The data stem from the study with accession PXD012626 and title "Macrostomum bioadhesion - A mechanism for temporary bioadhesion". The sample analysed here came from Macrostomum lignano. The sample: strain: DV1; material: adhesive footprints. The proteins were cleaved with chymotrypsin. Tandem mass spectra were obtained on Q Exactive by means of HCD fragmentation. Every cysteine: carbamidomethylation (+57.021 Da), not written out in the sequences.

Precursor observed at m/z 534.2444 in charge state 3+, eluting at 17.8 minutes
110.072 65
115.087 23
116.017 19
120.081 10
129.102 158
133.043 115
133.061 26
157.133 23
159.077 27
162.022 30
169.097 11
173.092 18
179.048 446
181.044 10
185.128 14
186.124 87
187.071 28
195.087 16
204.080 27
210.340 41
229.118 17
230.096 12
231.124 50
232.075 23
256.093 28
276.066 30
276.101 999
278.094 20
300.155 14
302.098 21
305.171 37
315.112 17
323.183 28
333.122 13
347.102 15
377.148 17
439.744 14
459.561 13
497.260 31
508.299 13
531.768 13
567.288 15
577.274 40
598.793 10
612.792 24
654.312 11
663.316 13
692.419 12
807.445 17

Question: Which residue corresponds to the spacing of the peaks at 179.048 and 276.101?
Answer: The residue matching the gap of 97.053 is proline (P), residue mass 97.053.

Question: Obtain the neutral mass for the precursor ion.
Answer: 1599.711 Da [(m/z − 1.00728) × 3].

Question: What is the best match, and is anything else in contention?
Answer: GKHGKALDADCATPC
How sure: secure, 99%

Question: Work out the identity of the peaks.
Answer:
y2	276.101
y1	179.048
imm(C(cam))	133.043
b2	186.124
imm(H)	110.072
b11 2+	577.274
b3-H2O	305.171
b10 2+	497.260
internal-DC	276.066
internal-DA	187.071
b3	323.183
internal-DA-CO	159.077
internal-CA-CO	204.080
b12 2+	612.792
internal-CA	232.075
internal-AL-CO	157.133
internal-DAD	302.098
internal-AT	173.092
internal-LD	229.118
y3	377.148
b8	807.445
internal-CAT-H2O	315.112
internal-HG	195.087
internal-ADC	347.102
internal-ALD	300.155
internal-AL	185.128
b9 2+	439.744
b5	508.299
internal-CAT	333.122
b13 2+	663.316
b7	692.419
b13-H2O 2+	654.312
b2-NH3	169.097

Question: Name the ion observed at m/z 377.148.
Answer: m/z 377.148 is identified as y3, representing the last 3 residues (TPC), charge 1+.

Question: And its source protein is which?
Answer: WSC domain-containing protein (BOX15_Mlig032065g1, A0A267G580), residues 180 to 194 (not unique: other genes encoding it, 4).

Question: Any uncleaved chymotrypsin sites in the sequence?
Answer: The count is 1, after L7.